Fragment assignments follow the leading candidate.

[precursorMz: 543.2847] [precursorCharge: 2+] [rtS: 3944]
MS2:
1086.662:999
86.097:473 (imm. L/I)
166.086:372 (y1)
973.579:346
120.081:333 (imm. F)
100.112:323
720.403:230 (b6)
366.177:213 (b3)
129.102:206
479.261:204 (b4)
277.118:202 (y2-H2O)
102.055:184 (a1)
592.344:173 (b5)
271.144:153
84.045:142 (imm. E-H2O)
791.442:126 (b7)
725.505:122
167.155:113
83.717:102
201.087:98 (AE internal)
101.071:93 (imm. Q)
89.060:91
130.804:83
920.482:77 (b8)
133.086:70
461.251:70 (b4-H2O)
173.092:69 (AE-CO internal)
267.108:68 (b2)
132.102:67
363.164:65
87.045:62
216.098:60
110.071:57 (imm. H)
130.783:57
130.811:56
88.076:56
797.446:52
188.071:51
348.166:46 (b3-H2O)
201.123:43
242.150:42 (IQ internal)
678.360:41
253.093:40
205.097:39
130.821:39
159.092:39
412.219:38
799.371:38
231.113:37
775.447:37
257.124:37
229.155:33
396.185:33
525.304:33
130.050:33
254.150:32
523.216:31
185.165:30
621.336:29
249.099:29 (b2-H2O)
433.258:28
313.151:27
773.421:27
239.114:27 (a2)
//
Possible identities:
1) EHVIIQAEF (very strong)
Modifications: none | Formula: C50H76N12O15 | Calculated mass: 1084.5553 Da | Error: -0.4 ppm | Bond coverage: 7 of 8 | Protein match: HLA class II histocompatibility antigen, DR alpha chain (HLA-DRA, P01903) | Neutral mass: 1084.555 Da | Residues whose order the peaks leave open: E1-H2

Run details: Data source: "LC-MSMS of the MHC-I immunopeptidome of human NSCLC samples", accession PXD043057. The sample analysed here came from Homo sapiens. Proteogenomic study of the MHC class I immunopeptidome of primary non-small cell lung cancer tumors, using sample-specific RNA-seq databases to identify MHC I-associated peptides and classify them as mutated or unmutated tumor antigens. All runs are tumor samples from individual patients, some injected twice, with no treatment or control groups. The sample: material: lung tumor tissue; clinical group: non-small cell lung carcinoma; extract: MHC class I immunoprecipitation (W6/32), eluted peptides. No enzymatic digestion preceded the measurement of these peptides. These spectra were measured on orbitrap.